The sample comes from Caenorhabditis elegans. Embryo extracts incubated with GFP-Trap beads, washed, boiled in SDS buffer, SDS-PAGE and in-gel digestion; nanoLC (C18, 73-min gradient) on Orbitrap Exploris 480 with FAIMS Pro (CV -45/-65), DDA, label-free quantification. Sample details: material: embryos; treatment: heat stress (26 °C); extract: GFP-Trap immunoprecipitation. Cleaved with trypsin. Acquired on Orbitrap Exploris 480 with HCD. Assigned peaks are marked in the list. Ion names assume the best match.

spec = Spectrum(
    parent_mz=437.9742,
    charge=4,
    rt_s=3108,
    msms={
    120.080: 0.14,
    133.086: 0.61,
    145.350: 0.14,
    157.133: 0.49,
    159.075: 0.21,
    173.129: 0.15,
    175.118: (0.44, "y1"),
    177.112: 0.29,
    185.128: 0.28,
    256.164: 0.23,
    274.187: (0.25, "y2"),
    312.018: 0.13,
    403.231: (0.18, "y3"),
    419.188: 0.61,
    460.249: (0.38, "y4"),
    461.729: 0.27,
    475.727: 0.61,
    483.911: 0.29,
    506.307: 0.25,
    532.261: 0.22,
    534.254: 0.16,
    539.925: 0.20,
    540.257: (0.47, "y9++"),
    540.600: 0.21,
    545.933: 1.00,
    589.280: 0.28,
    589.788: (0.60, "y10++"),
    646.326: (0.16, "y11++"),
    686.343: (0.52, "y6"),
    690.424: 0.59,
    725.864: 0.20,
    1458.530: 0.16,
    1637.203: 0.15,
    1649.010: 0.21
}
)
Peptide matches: {"LGESAIVIELPEGEVR and a calcium ion in place of two protons (+37.947 Da), position not fixed by the fragments": "90%"}
Protein: Vitellogenin-2 (vit-2, P05690)